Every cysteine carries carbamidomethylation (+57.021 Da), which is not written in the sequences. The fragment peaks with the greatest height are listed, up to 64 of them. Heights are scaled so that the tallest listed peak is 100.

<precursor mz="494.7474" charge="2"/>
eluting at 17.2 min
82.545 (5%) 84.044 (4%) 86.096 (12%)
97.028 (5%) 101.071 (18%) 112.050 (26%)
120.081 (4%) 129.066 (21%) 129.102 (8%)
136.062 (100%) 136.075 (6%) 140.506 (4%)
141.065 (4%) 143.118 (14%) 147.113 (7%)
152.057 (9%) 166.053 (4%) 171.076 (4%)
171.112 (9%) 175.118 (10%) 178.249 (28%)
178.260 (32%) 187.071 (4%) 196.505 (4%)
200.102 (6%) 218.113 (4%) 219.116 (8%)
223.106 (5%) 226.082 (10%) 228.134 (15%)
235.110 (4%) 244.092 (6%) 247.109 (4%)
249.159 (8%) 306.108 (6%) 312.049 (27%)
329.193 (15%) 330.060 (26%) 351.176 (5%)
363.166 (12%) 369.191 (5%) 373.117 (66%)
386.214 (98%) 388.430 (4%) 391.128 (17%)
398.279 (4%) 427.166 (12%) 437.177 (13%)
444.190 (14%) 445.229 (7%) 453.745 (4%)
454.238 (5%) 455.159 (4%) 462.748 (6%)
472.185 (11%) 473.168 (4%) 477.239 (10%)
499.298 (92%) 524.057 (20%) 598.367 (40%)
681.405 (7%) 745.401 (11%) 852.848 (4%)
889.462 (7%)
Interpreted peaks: 175.12 y1; 329.19 y3; 386.21 y4; 499.30 y5; 598.37 y6; 745.40 y7; 244.09 b2; 391.13 b3; 369.19 y4-NH3; 681.41 y7-CH4SO; 226.08 b2-H2O; 373.12 b3-H2O; 472.19 b4-H2O; 473.17 b4-NH3; 462.75 precursor-CH4SO++; 143.12 internal LG-CO; 171.11 internal LG; 219.12 internal M[Oxidation]V-CO; 247.11 internal M[Oxidation]V; 84.04 immonium E-H2O; 86.10 immonium L/I
Matches:
1) ENM[Oxidation]VLGPGR | 99%
PTMs: oxidation on M3 | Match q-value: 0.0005 | Source protein: Acyl-CoA dehydrogenase family member 10 (ACAD10, Q6JQN1) | Residues: 897-905 | Taxon: Homo sapiens | Observed mass: 987.480 Da

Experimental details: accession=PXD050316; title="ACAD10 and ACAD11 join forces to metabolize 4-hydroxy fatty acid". Sample origin: Homo sapiens. Sample details: material: cell lysate affinity pull-down; extract: anti-HA pull-down. The peptides come from proteins digested with trypsin. The spectra come from Orbitrap Fusion Lumos, and fragmentation was by HCD.